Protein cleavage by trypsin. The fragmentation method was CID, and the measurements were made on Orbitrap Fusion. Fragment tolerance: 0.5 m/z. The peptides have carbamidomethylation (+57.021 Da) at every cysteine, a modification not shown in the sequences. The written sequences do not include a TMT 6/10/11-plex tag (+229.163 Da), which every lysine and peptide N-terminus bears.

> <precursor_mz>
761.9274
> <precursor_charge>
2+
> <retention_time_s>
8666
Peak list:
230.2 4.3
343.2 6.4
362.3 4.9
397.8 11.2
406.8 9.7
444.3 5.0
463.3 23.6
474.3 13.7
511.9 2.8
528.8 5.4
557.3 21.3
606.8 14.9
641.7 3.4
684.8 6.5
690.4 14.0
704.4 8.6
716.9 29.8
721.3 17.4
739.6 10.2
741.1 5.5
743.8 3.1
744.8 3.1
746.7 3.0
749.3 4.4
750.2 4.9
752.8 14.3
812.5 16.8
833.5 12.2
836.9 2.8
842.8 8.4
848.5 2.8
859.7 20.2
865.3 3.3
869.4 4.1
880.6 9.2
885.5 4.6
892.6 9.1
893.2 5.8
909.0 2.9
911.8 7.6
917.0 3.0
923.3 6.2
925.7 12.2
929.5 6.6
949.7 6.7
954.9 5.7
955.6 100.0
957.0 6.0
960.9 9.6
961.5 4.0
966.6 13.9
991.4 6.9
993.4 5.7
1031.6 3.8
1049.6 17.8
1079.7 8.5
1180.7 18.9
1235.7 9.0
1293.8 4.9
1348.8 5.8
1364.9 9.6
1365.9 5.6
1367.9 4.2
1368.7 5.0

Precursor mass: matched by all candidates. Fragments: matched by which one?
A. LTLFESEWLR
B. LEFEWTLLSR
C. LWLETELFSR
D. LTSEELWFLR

The answer is A. Matched b and y fragment ions: 13 for A, 3 for B, 5 for C and 6 for D.

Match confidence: 99%
Peak identities: 557.3 b3, 1180.7 y9, 1049.6 b7, 752.8 parent-H2O 2+, 690.4 y5, 966.6 y7, 474.3 y3, 833.5 b5, 892.6 a6, 1235.7 b8, 704.4 b4, 1079.7 y8, 343.2 b1, 1348.8 b9, 444.3 b2, 1031.6 b7-H2O